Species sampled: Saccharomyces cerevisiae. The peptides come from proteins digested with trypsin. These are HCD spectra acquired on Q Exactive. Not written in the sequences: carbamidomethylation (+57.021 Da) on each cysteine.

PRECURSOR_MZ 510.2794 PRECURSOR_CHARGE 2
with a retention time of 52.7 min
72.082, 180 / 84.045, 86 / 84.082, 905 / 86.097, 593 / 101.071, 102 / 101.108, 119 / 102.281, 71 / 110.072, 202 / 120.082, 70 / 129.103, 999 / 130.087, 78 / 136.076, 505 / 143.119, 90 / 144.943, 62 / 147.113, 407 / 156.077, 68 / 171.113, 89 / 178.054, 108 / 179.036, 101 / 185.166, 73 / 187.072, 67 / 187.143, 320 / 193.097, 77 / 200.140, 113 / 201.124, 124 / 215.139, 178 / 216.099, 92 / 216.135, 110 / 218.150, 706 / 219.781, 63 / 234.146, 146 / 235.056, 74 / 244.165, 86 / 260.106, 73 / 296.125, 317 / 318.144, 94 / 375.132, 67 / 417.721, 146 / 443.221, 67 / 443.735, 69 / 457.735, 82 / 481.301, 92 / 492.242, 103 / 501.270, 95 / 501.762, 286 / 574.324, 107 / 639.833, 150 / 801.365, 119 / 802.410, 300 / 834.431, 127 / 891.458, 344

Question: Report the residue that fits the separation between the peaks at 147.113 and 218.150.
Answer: Between the peaks lies a gap of 71.037, matching alanine (A), for which the residue mass is 71.037.

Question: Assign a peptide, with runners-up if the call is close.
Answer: KGPYLQDAK 99%

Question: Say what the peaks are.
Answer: y1-H2O 129.10; immonium K-NH3 84.08; y2 218.15; immonium L/I 86.10; immonium Y 136.08; y1 147.11; y8 891.46; b7 802.41; precursor-NH3^2 501.76; y7^2 417.72; y7 834.43; y2-NH3 201.12; a1 101.11; y2-H2O 200.14; y5 574.32; immonium Q 101.07; precursor-H2O^2 501.27; int GPY 318.14; immonium Q-NH3 84.05; y1-NH3 130.09; int DA 187.07; y4-H2O 443.22